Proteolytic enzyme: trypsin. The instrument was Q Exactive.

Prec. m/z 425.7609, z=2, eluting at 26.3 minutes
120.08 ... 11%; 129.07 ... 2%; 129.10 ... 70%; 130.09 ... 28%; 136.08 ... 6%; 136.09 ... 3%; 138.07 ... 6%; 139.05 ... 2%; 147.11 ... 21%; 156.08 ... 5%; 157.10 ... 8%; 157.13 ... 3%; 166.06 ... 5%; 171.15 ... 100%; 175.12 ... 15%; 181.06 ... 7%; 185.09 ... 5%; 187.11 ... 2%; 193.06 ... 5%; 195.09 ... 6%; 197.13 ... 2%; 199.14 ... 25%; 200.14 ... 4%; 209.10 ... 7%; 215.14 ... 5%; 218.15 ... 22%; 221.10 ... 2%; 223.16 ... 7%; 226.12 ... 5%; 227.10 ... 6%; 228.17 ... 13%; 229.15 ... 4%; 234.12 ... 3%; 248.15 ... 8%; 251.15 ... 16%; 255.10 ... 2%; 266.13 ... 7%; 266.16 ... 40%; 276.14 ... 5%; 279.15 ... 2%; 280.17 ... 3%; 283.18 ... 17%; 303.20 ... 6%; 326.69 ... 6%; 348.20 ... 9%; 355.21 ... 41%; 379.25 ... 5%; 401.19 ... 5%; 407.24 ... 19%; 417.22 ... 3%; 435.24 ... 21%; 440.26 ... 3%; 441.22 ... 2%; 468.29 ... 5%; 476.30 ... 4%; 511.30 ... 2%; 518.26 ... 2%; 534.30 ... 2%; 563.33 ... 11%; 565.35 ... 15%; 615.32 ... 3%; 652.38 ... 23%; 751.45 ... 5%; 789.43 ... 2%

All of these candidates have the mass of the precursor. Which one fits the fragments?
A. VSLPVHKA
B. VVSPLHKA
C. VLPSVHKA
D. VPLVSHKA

Chosen: B (VVSPLHKA). Per candidate, the matched b and y ions number 4 for A, 9 for B, 3 for C and 4 for D.

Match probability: 0.99
Annotation: 171.15 a2; 355.21 y3; 199.14 b2; 652.38 y6; 218.15 y2; 435.24 int. SPLH; 283.18 y5²⁺; 565.35 y5; 348.20 int. PLH; 326.69 y6²⁺; 379.25 int. LHK; 751.45 y7; 468.29 y4; 200.14 y2-H2O